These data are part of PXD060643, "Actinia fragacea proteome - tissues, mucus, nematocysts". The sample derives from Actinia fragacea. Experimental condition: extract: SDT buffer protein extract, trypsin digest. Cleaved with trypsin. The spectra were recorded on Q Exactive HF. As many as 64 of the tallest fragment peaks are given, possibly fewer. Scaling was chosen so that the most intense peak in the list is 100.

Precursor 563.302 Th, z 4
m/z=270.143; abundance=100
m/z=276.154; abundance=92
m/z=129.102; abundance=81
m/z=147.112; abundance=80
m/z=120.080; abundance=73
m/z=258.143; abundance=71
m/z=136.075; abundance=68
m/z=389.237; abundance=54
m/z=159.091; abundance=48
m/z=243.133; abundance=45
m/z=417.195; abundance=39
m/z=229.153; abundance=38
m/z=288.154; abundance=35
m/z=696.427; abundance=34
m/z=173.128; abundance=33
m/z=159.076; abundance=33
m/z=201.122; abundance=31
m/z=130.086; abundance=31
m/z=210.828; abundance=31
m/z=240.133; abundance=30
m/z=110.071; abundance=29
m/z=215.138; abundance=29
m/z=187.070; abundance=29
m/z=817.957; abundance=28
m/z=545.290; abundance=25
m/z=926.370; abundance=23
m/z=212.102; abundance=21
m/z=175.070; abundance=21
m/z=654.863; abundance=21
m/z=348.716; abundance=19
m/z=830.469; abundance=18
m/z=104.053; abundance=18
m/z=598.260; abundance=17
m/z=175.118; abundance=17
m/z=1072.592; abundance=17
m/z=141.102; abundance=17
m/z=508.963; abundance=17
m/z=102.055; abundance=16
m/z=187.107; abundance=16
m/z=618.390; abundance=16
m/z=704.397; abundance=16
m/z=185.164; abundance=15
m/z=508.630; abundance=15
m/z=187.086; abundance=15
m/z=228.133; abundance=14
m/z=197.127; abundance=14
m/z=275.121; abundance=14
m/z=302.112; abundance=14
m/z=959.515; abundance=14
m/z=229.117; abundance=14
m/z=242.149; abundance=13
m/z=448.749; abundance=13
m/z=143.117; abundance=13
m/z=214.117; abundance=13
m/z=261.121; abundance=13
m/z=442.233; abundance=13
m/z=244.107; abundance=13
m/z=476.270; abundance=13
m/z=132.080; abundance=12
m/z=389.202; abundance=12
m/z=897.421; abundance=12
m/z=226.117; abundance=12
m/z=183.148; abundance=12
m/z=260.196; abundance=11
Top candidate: DAVSGWGAVVHVIEPDKITTR
Confidence in the match: high, 90%
Modifications: none
Chemical formula: C100H160N28O31
Calculated monoisotopic mass: 2249.1804 Da
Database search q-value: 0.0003
Neutral mass: 2249.179 Da
Stretches of unproven order: D1-A2, V3-W6, G7-V9, H11-V12, P15-D16, K17-T20
Labelled peaks: immonium E at 102.06 | immonium H at 110.07 | a2 at 159.08 | immonium W at 159.09 | y1 at 175.12 | b2 at 187.07 | int(GAV) at 228.13 | a3 at 258.14 | b6-H2O at 598.26 | y5 at 618.39 | y11(2+) at 654.86 | y12(2+) at 704.40 | y15(2+) at 817.96 | y7 at 830.47 | y8 at 959.52 | y9 at 1072.59